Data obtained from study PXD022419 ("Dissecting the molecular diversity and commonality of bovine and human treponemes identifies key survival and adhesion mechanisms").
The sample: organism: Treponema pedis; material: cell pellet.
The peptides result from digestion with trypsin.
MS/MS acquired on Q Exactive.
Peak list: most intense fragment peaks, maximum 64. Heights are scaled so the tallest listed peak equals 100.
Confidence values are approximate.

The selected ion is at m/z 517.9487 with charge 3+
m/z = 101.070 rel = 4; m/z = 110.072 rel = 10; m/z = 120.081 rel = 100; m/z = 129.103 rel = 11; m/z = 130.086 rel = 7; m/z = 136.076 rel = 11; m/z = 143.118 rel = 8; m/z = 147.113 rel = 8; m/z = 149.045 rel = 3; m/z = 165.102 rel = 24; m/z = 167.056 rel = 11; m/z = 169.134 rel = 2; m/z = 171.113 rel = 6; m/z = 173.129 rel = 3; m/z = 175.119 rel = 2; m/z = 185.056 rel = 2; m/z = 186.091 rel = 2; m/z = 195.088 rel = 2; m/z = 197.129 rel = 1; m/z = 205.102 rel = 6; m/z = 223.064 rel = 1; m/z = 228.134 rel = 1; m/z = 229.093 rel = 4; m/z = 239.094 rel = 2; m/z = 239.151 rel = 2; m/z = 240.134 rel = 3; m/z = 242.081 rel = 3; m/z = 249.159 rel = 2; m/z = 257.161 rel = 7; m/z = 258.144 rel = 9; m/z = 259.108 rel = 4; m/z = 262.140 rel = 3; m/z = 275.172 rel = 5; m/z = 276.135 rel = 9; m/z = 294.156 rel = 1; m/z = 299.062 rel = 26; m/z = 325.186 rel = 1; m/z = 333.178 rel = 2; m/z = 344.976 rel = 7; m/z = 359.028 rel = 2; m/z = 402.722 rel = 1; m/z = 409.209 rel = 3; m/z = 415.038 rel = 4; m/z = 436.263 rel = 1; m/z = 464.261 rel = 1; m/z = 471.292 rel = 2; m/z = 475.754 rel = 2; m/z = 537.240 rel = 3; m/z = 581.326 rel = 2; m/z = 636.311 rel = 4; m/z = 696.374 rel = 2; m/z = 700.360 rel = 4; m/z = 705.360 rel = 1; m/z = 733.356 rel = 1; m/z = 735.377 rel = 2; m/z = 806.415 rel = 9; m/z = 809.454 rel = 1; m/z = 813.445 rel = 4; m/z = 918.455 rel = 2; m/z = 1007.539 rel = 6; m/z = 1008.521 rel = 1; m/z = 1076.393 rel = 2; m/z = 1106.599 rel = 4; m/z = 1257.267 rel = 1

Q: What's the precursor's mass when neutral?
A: 1550.824 Da, calculated as (m/z − 1.00728) × 3.

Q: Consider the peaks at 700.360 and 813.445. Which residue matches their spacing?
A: The spacing of 113.085 matches leucine or isoleucine (L/I), whose residue mass is 113.084.

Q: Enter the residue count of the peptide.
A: Residues: 14.

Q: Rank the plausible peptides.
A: FQAVVGHLDNPVQK
Conf.: secure, 99%
Could also be: none

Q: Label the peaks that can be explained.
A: 147.113 is y1, 275.172 is y2, 471.292 is y4, 700.360 is y6, 813.445 is y7, 475.754 is y8 2+, 1007.539 is y9, 1106.599 is y10, 276.135 is b2, 129.103 is y1-H2O, 130.086 is y1-NH3, 257.161 is y2-H2O, 258.144 is y2-NH3, 259.108 is b2-NH3, 143.118 is internal-AV-CO, 169.134 is internal-PV-CO, 171.113 is internal-AV, 195.088 is internal-GH, 197.129 is internal-PV, 228.134 is internal-VQ, 294.156 is internal-VGH, 325.186 is internal-PVQ, 101.070 is Q immonium, 110.072 is H immonium, 120.081 is F immonium

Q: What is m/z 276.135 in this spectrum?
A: The signal at m/z 276.135 is annotated b2: the first 2 residues (FQ), charge 1+.